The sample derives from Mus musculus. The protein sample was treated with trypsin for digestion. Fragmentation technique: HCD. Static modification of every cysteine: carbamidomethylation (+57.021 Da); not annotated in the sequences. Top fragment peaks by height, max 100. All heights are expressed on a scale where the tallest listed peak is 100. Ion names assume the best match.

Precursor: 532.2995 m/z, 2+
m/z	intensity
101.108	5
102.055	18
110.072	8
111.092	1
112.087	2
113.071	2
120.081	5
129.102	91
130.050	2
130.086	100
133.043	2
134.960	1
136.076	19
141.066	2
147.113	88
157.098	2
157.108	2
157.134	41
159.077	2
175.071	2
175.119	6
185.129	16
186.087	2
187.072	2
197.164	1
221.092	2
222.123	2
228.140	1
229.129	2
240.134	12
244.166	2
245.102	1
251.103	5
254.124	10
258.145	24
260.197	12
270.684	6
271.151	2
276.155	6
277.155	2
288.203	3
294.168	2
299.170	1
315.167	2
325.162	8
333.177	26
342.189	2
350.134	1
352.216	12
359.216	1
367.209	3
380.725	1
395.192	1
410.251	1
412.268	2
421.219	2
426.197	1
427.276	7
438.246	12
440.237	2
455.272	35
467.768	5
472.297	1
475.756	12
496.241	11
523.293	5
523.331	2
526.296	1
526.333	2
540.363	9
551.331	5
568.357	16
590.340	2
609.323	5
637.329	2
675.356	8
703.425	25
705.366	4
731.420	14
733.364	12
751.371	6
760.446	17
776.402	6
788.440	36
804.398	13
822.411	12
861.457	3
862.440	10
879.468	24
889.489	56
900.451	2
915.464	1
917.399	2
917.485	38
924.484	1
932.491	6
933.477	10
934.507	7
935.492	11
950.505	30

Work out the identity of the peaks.
147.113 -> y1 +K, 276.155 -> y2 +E, 333.177 -> y3 +G, 496.241 -> y4 +Y, 609.323 -> y5 +L, 879.468 -> y7 +NR, 440.237 -> y7^2, 950.505 -> y8 +A, 475.756 -> y8^2, 185.129 -> b2 +LA, 299.170 -> b3 +N, 455.272 -> b4 +R, 228.140 -> b4^2, 568.357 -> b5 +L, 731.420 -> b6 +Y, 788.440 -> b7 +G, 917.485 -> b8 +E, 129.102 -> y1-H2O, 130.086 -> y1-NH3, 258.145 -> y2-H2O, 315.167 -> y3-H2O, 861.457 -> y7-H2O, 862.440 -> y7-NH3, 932.491 -> y8-H2O, 933.477 -> y8-NH3, 438.246 -> b4-NH3, 551.331 -> b5-NH3, 900.451 -> b8-NH3, 157.134 -> a2, 427.276 -> a4, 540.363 -> a5, 703.425 -> a6, 760.446 -> a7, 889.489 -> a8, 523.293 -> p-H2O^2, 159.077 -> GE-CO internal, 186.087 -> AN internal, 187.072 -> GE internal, 221.092 -> YG internal, 271.151 -> NR internal, 277.155 -> LY internal, 342.189 -> ANR internal, 350.134 -> YGE internal, 101.108 -> immonium K, 102.055 -> immonium E, 112.087 -> immonium R-NH3, 136.076 -> immonium Y

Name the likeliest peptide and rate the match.
LANRLYGEK (confidence 99%)

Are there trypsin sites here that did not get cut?
1 missed, following R4.

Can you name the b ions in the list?
b2, b3, b4, b5, b6, b7 and b8.

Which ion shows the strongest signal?
That's y1-NH3 at m/z 130.086, in other words the last residue (K), charge 1+ after loss of ammonia.

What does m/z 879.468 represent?
The peak at m/z 879.468 is y7: the last 7 residues (NRLYGEK), charge 1+.